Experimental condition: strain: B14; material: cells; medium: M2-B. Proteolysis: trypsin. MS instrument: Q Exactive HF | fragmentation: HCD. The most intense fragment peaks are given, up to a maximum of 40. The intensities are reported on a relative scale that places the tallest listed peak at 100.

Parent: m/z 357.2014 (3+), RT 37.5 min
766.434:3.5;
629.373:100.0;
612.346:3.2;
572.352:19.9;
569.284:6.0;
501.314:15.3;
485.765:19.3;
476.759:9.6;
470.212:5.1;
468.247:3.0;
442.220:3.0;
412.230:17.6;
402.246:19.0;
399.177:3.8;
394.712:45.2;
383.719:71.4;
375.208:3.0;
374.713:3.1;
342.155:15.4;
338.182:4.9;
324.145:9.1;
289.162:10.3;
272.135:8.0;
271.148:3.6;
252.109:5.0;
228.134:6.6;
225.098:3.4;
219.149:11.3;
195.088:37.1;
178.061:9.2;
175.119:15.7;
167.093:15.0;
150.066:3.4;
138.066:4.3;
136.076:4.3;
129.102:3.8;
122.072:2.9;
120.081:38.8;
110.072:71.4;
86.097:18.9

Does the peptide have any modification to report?
No, none.

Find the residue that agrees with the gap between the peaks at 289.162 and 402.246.
The observed gap, 113.084, agrees with the residue mass of leucine or isoleucine (L/I), 113.084.

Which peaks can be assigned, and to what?
y1 +R	175.12
y2 +N	289.16
y3 +I	402.25
y4 +V	501.31
y5 +A	572.35
y6 +G	629.37
y7 +H	766.43
y7^2	383.72
y8^2 +G	412.23
y9^2 +F	485.77
b6	569.28
y2-17	272.14
y6-17	612.35
y7-17^2	375.21
a2	219.15
internal-GH-28	167.09
internal-GH	195.09
internal-IN	228.13
internal-GHG	252.11
internal-FGH	342.16
internal-FGHG	399.18
Imm-L/I	86.10
Imm-H	110.07
Imm-F	120.08

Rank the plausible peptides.
VFGHGAVINR (almost certain, 99%)